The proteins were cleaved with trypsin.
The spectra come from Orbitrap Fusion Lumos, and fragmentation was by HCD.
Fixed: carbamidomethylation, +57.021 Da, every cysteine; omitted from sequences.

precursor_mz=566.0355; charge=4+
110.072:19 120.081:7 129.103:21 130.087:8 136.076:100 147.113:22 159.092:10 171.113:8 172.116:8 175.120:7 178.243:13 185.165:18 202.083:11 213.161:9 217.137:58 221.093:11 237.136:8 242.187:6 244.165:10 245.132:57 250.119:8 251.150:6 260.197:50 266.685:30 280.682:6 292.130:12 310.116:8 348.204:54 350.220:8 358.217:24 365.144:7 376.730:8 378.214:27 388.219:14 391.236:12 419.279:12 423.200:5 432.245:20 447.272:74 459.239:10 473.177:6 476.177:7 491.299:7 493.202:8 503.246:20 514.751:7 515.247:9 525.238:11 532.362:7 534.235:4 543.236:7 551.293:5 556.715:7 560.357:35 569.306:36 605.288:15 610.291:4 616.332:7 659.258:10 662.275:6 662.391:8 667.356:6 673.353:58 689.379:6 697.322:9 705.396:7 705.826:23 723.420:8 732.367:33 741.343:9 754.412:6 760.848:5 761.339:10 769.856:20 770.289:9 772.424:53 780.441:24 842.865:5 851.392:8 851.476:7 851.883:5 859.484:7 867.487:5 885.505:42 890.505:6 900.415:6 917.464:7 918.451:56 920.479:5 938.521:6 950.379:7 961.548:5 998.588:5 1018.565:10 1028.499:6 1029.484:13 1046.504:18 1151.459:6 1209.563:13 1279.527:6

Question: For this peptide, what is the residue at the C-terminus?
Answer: It is lysine (K).

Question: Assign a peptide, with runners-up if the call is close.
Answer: PLHVIYGASNYQWYHGDLK - secure, 99%

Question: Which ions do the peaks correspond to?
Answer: imm(H) at 110.072; y(1)-18 at 129.103; y(1)-17 at 130.087; imm(Y) at 136.076; y(1) at 147.113; imm(W) at 159.092; VI-28 internal at 185.165; SN internal at 202.083; VI internal at 213.161; YG internal at 221.093; HV internal at 237.136; y(2)-18 at 242.187; LH internal at 251.150; y(2) at 260.197; b(5)^2 at 280.682; YQ internal at 292.130; HGD internal at 310.116; b(3) at 348.204; LHV internal at 350.220; SNY internal at 365.144; a(4) at 419.279; HGDL internal at 423.200; y(4) at 432.245; b(4) at 447.272; YHGD internal at 473.177; SNYQ internal at 493.202; y(8)-18^2 at 514.751; y(8)-17^2 at 515.247; a(5) at 532.362; y(5)-18 at 551.293; b(5) at 560.357; y(5) at 569.306; y(9)^2 at 605.288; y(11)^2 at 705.826; b(6) at 723.420; y(6) at 732.367; y(12)^2 at 741.343; y(13)-18^2 at 760.848; y(13)-17^2 at 761.339; y(13)^2 at 769.856; b(7) at 780.441; y(14)^2 at 851.392; b(8) at 851.476; y(7) at 918.451; y(8)-18 at 1028.499; y(8)-17 at 1029.484; y(8) at 1046.504; y(9) at 1209.563

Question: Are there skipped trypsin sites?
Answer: Missed cleavages: none.

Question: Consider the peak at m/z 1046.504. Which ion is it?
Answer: m/z 1046.504 is labelled y(8), which refers to the last 8 residues (QWYHGDLK), charge 1+.

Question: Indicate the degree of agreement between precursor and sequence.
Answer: The mass error is +2.8 ppm, as the calculated m/z is 566.0339.